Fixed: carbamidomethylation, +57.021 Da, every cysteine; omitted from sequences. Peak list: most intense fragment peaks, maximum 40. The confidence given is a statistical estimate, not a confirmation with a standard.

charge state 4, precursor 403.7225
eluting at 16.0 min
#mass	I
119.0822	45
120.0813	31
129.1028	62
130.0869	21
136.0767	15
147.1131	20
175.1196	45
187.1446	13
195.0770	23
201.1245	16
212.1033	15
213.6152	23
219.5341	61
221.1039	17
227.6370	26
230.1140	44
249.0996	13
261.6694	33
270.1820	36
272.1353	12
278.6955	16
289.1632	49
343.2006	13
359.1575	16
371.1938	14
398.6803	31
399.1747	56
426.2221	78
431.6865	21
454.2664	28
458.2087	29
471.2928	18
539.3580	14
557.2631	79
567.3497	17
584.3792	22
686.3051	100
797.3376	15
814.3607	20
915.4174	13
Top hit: KKVDILTQEMHNR
Reliability: 0.99
Modifications: none
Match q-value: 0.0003
Protein's organism: Plasmodium falciparum
Order taken from the database: V3-D4
Peak annotations:
b2^2+: 129.1028
y1: 175.1196
TQ-18 internal: 212.1033
y3^2+: 213.6152
b4-17^2+: 227.6370
TQ internal: 230.1140
y2-17: 272.1353
y2: 289.1632
KVD internal: 343.2006
TQE internal: 359.1575
y6-18^2+: 398.6803
y6-17^2+: 399.1747
y3: 426.2221
b4-17: 454.2664
y7^2+: 458.2087
b4: 471.2928
y4: 557.2631
b5-17: 567.3497
b5: 584.3792
y5: 686.3051
y6-17: 797.3376
y6: 814.3607
y7: 915.4174

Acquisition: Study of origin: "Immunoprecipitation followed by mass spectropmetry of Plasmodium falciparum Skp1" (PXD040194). Material from Plasmodium falciparum 3D7 was analysed. The study characterises Cullin-RING E3 ubiquitin ligases of the malaria parasite Plasmodium falciparum. Proteolysis: trypsin. The spectra come from Q Exactive HF, and fragmentation was by HCD.